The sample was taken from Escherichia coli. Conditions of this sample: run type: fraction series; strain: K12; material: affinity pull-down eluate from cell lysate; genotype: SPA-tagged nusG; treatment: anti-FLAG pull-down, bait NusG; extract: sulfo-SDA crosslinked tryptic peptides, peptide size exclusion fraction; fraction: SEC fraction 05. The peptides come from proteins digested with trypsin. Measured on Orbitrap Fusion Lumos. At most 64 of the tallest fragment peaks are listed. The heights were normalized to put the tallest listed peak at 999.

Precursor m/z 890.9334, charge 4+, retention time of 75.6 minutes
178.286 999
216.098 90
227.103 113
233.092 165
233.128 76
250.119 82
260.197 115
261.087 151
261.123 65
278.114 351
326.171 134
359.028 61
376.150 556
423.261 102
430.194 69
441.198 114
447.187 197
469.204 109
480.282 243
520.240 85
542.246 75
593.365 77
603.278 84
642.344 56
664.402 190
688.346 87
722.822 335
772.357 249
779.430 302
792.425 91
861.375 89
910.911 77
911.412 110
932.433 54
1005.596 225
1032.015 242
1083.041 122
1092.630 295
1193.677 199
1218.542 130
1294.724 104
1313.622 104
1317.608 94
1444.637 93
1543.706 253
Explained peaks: 260.197 is y2; 423.261 is y3; 480.282 is y4; 593.365 is y5; 664.402 is y6; 779.430 is y7; 1005.596 is y9; 1092.630 is y10; 1193.677 is y11; 1294.724 is y12; 278.114 is b2; 603.278 is b5; 861.375 is b15++; 910.911 is b16++; 261.087 is b2-NH3; 250.119 is a2; 326.171 is internal PEV; 376.150 is internal PYD; 441.198 is internal PEVD; 447.187 is internal PYDA; 469.204 is internal SAFY; 542.246 is internal PEVDT; 911.412 is b16++ isotope
Interpretation: YNPEVDTAPHSAFYEVPYDATTSLLDALGYIK
Chance of being right: 90%
PTMs: none
Calculated monoisotopic mass: 3559.7035 Da
Bond coverage: 14 of 31
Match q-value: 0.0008
Protein: Fumarate reductase iron-sulfur subunit (frdB, P0AC49)
Location: 14-45
Protein's organism: Escherichia coli
Neutral mass: 3559.704 Da